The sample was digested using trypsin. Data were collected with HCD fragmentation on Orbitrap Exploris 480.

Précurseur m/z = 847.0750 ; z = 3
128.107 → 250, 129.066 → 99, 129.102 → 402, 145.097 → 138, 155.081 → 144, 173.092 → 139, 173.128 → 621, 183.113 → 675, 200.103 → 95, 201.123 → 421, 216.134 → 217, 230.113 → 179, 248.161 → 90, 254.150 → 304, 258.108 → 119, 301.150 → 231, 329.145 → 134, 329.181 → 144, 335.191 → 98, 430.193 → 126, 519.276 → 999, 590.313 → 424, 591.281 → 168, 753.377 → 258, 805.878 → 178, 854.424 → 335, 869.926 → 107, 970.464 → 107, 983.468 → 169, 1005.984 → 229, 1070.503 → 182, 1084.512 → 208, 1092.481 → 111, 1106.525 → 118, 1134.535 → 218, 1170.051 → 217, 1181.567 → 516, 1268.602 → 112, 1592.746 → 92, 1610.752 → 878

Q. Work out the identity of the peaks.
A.
129.066 → internal AG
129.102 → y1-H2O
145.097 → internal TA-CO
155.081 → internal PG
173.092 → internal TA
173.128 → a2
183.113 → b2-H2O
200.103 → internal AGA
201.123 → b2
216.134 → internal SK
230.113 → internal TAG
248.161 → y2
254.150 → b3-H2O
258.108 → internal GAE
301.150 → internal TAGA
329.145 → internal AGAE
329.181 → b4
335.191 → y3
430.193 → internal PGSTS
519.276 → y5
590.313 → y6
591.281 → y11++
753.377 → y7
805.878 → y16++
854.424 → y8
869.926 → y17++
970.464 → y19++
983.468 → y9
1005.984 → y20++
1070.503 → y21++
1084.512 → y10
1134.535 → y23++
1170.051 → y24++
1181.567 → y11
1268.602 → y12
1592.746 → y16-H2O
1610.752 → y16

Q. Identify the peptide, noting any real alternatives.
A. VTAGAEANSKPGSTSPTETYAPSSTK
Confidence: confident
Close rivals: -

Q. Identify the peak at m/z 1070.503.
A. That peak, m/z 1070.503, is y21++: the last 21 residues (EANSKPGSTSPTETYAPSSTK), charge 2+.

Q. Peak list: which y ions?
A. y2, y3, y5, y6, y7, y8, y9, y10, y11, y12, y16, y17, y19, y20, y21, y23 and y24.

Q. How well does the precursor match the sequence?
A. Computed m/z 847.0768, giving -2.1 ppm error.

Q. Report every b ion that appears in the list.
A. b2 and b4.